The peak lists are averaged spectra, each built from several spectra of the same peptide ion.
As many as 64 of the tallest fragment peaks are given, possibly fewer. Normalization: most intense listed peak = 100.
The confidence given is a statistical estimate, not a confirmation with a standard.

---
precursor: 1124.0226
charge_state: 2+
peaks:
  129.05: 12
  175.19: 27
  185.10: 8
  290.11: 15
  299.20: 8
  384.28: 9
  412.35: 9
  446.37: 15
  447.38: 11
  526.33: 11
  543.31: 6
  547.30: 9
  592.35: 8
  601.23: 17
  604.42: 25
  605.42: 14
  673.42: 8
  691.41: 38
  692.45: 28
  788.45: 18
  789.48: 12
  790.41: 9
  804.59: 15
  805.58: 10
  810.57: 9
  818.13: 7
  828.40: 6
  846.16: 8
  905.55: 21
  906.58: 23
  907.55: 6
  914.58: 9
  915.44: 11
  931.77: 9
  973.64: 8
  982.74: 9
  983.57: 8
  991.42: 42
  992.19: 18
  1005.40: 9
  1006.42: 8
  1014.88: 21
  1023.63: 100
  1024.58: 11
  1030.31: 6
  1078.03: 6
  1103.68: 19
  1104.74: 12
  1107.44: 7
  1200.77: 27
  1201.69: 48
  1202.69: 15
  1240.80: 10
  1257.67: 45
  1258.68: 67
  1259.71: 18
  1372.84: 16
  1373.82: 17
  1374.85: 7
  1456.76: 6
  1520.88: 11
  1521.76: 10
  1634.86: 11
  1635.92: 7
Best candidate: AM(+15.99)PSGGLNMDGPPTTLSGTGVDR
How sure: 0.60
Next best: AMPSGGLNM(+15.99)DGPPTTLSGTGVDR [0.40]
Peak annotations (best match): y1 +R (175.19), y2 +D (290.11), y4 +GV (446.37), y5 +T (547.30), y6 +G (604.42), y7 +S (691.41), y8 +L (804.59), y9 +T (905.55), y11 +PT (1103.68), y12 +P (1200.77), y12++ (601.23), y13 +G (1257.67), y14 +D (1372.84), y7-H2O (673.42), y11-H2O++ (543.31), y13-NH3 (1240.80), b3-NH3 (299.20), b10-NH3 (973.64), y11 13C (1104.74), y14 13C (1373.82)

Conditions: Sample source (organism): Zea mays. MS2 fragmentation method: HCD. Fragment masses are of low resolution, good to about 0.5 m/z.